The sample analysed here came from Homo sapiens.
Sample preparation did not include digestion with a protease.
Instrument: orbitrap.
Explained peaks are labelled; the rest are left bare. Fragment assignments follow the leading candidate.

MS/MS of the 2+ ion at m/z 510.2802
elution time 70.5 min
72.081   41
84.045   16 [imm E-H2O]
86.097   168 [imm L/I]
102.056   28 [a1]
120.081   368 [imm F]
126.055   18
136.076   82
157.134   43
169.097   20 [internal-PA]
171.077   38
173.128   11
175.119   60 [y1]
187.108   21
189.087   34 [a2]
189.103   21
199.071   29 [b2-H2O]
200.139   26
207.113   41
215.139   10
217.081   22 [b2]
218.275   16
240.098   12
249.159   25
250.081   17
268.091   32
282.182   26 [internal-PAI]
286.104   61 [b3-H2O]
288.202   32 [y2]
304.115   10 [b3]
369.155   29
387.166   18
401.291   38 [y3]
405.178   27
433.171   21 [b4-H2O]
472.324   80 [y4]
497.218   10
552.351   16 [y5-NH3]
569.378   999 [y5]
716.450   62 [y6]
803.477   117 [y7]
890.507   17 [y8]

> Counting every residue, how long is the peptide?
9 residues long.

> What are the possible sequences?
  ESSFPAILR	0.99

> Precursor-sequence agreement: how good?
Against the calculated m/z of 510.2796, the error is +1.1 ppm.

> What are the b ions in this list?
b2 and b3.

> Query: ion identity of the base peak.
m/z 569.378 is due to y5, that is, the last 5 residues (PAILR), charge 1+.